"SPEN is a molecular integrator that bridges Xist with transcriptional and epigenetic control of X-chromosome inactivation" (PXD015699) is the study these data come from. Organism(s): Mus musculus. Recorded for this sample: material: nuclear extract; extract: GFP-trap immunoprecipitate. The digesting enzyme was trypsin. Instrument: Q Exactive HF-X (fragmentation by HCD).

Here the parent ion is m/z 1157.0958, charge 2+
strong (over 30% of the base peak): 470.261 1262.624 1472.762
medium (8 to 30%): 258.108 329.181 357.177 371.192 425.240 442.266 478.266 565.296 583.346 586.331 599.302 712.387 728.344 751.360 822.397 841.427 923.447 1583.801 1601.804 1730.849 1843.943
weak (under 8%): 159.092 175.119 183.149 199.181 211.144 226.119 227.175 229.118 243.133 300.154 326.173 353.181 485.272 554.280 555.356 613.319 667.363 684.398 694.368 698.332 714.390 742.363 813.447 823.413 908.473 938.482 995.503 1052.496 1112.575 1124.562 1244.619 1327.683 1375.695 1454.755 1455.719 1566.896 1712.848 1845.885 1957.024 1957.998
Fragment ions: 478.266 [y4] | 565.296 [y5 +S] | 751.360 [y7 +GE] | 822.397 [y8 +A] | 923.447 [y9 +T] | 1052.496 [y10 +E] | 1262.624 [y12 +PL] | 1472.762 [y14 +PL] | 1601.804 [y15 +E] | 1730.849 [y16 +E] | 1843.943 [y17 +L] | 1957.024 [y18 +L] | 258.108 [b3 +GAE] | 357.177 [b4 +V] | 470.261 [b5 +L] | 583.346 [b6 +L] | 712.387 [b7 +E] | 841.427 [b8 +E] | 938.482 [b9 +P] | 1244.619 [y12-H2O] | 1454.755 [y14-H2O] | 1583.801 [y15-H2O] | 1712.848 [y16-H2O] | 823.413 [b8-H2O] | 329.181 [a4] | 442.266 [a5] | 183.149 [PL-CO internal] | 199.181 [LL-CO internal] | 211.144 [PL internal] | 227.175 [LL internal] | 229.118 [EV internal] | 243.133 [LE internal] | 300.154 [AEV internal]
Match: GAEVLLEEPLPLETAGESPSFK 0.99
Modifications: none | Formula: C104H165N23O36 | Calculated mass: 2312.1788 Da | Error: -0.7 ppm | Explained intensity: 74% | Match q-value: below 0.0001 | Protein match: Zinc finger protein 263 (Znf263, Q8CF60) | Measured neutral mass: 2312.177 Da | Residues the ladder does not order: G1-E3, P11-L12, G16-E17, P19-K22